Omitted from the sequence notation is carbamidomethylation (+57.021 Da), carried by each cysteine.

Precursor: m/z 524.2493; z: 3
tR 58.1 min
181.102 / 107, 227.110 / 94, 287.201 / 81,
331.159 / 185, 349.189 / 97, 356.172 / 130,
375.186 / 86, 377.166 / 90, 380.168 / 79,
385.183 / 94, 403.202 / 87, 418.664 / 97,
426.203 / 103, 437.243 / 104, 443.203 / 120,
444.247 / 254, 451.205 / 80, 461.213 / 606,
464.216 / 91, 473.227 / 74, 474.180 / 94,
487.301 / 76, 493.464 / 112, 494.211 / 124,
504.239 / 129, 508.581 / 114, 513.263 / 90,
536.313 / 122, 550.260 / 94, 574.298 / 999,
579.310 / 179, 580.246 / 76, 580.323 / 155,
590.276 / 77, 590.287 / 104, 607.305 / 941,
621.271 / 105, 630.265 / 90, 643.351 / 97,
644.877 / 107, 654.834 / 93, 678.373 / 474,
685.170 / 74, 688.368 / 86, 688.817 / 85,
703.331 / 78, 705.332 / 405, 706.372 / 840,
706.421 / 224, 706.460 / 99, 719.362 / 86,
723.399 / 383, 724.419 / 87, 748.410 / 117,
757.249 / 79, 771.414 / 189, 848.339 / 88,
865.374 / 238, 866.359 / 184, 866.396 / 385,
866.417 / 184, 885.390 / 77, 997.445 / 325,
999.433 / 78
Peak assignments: 227.110 y2 +AH, 461.213 y4 +SF, 574.298 y5 +I, 705.332 y6 +M, 865.374 y7 +C, 331.159 b3 +KSD, 444.247 b4 +I, 607.305 b5 +Y, 706.372 b6 +V, 866.417 b7 +C, 997.445 b8 +M, 356.172 y3-H2O, 443.203 y4-H2O, 590.287 b5-NH3, 688.368 b6-H2O, 590.276 b10-H2O++, 579.310 a5
What it could be:
* KSDIYVCMISFAH | 99%
Modified residues: only the fixed ones
Elemental formula: C70H107N17O20S2
Theoretical neutral mass: 1569.7320 Da
Precursor error: -3.8 ppm
Matched intensity: 50%
Backbone bonds with an ion: 8 of 12

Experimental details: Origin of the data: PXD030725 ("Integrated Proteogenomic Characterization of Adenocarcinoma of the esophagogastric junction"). Sample species: Homo sapiens. Proteomic and phosphoproteomic profiling of esophagogastric junction adenocarcinoma tumors and paired normal adjacent tissues from patients. The design supports tumor versus normal adjacent tissue comparisons and comparison of proteomic subtypes among tumors. Sample details: material: esophagogastric junction tissue. The digesting enzyme was trypsin. Spectra from autoflex.